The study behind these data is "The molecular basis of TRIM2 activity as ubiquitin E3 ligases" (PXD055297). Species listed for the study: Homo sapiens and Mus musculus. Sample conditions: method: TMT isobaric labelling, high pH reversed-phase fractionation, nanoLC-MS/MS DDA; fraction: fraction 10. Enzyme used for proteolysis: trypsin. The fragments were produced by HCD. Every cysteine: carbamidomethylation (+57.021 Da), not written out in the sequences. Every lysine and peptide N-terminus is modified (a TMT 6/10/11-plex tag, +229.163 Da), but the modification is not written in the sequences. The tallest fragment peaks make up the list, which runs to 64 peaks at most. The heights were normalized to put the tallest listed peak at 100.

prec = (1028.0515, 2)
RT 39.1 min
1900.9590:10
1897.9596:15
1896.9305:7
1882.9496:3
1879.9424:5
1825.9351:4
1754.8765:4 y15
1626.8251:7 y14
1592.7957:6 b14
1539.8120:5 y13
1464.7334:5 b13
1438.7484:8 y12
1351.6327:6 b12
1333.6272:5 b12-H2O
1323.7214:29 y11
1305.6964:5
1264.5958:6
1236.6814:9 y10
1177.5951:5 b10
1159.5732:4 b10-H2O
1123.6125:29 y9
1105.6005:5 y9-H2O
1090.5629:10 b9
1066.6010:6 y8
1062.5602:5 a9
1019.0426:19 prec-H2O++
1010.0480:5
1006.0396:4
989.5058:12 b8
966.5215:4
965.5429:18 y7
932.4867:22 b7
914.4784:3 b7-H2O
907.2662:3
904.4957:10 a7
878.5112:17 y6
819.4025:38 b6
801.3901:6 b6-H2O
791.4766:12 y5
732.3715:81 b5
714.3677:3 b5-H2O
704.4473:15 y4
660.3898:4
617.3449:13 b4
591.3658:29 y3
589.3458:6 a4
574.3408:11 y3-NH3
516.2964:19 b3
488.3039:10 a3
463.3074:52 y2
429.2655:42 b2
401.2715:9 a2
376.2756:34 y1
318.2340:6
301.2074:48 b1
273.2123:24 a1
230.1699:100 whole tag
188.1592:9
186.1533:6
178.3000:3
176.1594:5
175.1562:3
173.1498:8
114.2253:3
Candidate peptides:
- AQSTDSLGTSSSLQSK 99%
Monoisotopic mass: 2054.0897 Da
Precursor mass error: -0.6 ppm
Share of listed intensity explained: 87%
Bonds covered: 15 of 15
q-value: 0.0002
Source protein: Rab GTPase-binding effector protein 1 (Rabep1, O35551)
Location: 405-420
Organism: Mus musculus
Observed mass: 2054.088 Da
Stretches of unproven order: none